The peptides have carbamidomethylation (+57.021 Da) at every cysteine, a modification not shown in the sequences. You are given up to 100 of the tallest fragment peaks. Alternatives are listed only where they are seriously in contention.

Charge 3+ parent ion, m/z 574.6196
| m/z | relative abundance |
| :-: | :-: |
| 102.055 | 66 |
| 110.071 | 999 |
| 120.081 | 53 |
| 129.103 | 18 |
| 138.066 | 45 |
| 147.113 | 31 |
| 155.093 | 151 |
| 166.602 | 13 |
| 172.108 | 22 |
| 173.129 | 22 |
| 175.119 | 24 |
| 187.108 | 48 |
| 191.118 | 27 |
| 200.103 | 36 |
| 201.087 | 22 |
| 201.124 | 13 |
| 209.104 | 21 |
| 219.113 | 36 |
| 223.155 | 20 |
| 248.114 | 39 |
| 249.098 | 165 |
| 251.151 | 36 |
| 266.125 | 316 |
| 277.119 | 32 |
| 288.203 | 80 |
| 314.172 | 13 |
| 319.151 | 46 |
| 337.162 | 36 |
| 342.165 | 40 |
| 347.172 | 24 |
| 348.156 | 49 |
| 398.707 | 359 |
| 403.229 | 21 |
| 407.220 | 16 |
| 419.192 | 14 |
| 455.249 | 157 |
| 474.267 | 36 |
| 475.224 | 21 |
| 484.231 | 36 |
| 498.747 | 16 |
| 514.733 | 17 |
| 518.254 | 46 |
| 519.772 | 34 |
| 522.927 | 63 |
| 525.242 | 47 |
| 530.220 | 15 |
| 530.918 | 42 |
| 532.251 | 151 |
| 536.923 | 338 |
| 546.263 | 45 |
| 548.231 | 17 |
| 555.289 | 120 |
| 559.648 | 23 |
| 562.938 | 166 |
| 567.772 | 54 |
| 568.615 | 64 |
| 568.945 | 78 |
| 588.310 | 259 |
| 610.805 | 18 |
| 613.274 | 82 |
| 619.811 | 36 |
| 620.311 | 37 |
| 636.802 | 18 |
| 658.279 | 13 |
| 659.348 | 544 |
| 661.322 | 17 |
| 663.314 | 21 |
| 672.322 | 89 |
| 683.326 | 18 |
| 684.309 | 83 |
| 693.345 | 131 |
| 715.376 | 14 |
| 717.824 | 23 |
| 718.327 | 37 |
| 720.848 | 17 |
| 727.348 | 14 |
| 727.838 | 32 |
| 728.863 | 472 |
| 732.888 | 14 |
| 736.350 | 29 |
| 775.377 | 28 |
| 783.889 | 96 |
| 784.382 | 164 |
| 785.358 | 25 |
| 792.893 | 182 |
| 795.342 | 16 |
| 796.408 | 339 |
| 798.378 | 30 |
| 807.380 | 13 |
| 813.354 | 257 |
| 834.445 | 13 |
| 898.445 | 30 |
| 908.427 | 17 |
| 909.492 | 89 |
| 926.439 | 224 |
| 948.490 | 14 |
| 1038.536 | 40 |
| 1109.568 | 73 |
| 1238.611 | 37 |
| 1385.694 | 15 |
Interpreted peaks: y(2)+ +RI at 288.20 | y(3)+ +D at 403.23 | y(4)+ +A at 474.27 | y(5)+ +N at 588.31 | y(6)+ +A at 659.35 | y(7)+ +H at 796.41 | y(7)++ at 398.71 | y(8)+ +L at 909.49 | y(8)++ at 455.25 | y(9)+ +E at 1038.54 | y(9)++ at 519.77 | y(10)+ +A at 1109.57 | y(10)++ at 555.29 | y(11)+ +E at 1238.61 | y(11)++ at 619.81 | y(12)+ +F at 1385.69 | y(12)++ at 693.35 | y(13)++ +A at 728.86 | y(14)++ +Q at 792.89 | b(2)+ +HQ at 266.13 | b(3)+ +A at 337.16 | b(4)+ +F at 484.23 | b(5)+ +E at 613.27 | b(6)+ +A at 684.31 | b(7)+ +E at 813.35 | b(8)+ +L at 926.44 | b(9)++ +H at 532.25 | b(10)++ +A at 567.77 | b(13)++ +NAD at 717.82 | y(11)-H2O++ at 610.81 | y(14)-H2O++ at 783.89 | y(14)-NH3++ at 784.38 | b(2)-H2O+ at 248.11 | b(2)-NH3+ at 249.10 | b(3)-H2O+ at 319.15 | b(7)-H2O+ at 795.34 | b(8)-H2O+ at 908.43 | a(7)+ at 785.36 | a(8)+ at 898.45 | p-H2O+++ at 568.62 | p-NH3+++ at 568.95 | internal QA-CO at 172.11 | internal AF-CO at 191.12 | internal QA at 200.10 | internal EA at 201.09 | internal HA at 209.10 | internal AF at 219.11 | internal LH-CO at 223.16 | internal LH at 251.15 | internal FE at 277.12 | internal AEL at 314.17 | internal QAF at 347.17 | internal AFE at 348.16 | internal AFEA at 419.19 | imm(E) at 102.06 | imm(H) at 110.07 | imm(F) at 120.08 | y(11)++ isotope at 620.31 | b(13)++ isotope at 718.33
Matches:
  HQAFEAELHANADRI (very strong)
PTMs: none
Molecular formula: C74H112N24O24
Monoisotopic mass: 1720.8281 Da
Precursor error: +5.1 ppm
Matched intensity: 80%
Bonds covered: 13 of 14
Taxon: Homo sapiens
Precursor neutral mass: 1720.837 Da
Order not fixed by the main ion series: R14-I15

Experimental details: Sample organism: Homo sapiens. Fragmentation | HCD.